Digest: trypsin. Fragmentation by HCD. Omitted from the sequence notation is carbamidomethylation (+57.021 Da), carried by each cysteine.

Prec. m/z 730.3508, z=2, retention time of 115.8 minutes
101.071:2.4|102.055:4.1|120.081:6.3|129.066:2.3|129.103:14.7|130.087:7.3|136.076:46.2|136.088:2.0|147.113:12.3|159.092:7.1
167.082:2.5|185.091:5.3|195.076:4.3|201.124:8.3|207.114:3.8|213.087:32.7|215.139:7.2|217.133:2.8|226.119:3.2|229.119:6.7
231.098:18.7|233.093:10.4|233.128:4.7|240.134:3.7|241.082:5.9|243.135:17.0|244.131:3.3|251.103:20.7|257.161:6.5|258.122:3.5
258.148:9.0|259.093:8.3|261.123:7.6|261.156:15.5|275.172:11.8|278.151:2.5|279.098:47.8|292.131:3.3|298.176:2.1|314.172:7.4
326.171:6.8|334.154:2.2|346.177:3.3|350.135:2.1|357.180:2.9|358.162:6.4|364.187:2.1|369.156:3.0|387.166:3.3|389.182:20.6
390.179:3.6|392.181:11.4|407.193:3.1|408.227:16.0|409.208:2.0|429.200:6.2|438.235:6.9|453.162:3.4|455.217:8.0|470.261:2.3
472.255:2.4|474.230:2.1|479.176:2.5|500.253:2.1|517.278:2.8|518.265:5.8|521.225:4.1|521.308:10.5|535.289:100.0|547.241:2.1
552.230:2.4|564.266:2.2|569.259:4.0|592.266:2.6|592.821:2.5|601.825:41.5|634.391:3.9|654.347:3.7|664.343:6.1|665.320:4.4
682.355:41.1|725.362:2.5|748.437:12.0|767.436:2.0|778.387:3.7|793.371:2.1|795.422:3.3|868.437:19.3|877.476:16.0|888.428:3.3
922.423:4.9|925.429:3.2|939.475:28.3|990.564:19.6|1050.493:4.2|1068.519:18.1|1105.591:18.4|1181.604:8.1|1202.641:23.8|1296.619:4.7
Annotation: y4+ at 535.289 | b2+ at 279.098 | Imm-Y at 136.076 | y5+ at 682.355 | y7+ at 939.475 | a2+ at 251.103 | internal-PYQ at 389.182 | y6+ at 868.437 | y8+ at 1068.519 | internal-LE at 243.135 | y1-H2O+ at 129.103 | y1+ at 147.113 | y2+ at 275.172 | b3+ at 392.181 | y2-NH3+ at 258.148 | internal-DL-CO at 201.124 | y9+ at 1181.604 | internal-PY at 261.123 | internal-LEA at 314.172 | y1-NH3+ at 130.087 | internal-LE-CO at 215.139 | Imm-W at 159.092 | y3+ at 438.235 | internal-DL at 229.119 | y2-H2O+ at 257.161 | internal-DLE at 358.162 | Imm-F at 120.081 | internal-DLEA at 429.200 | y4-NH3+ at 518.265 | internal-PY-CO at 233.128 | y10+ at 1296.619 | Imm-E at 102.055 | b4+ at 521.225 | internal-AW at 258.122 | internal-YQ at 292.131 | internal-EAW at 387.166 | internal-EAW-H2O at 369.156 | y4-H2O+ at 517.278 | b5+ at 592.266 | Imm-Q at 101.071 | internal-WF at 334.154 | a5+ at 564.266 | internal-LEAW at 500.253 | a3+ at 364.187
Top candidate: YDLEAWFPYQK
P(correct): 99%
Runners-up: none close
Modifications: none
Calculated monoisotopic mass: 1458.6820 Da
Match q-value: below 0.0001
Probable co-eluting peptide: EEPDLENLLFNK (2+), giving b2+ at 259.093 | y2+ at 261.156 | y3+ at 408.227 | y4+ at 521.308 | y5+ at 634.391 | y6+ at 748.437 | y7+ at 877.476 | y8+ at 990.564 | y9+ at 1105.591 | y10+ at 1202.641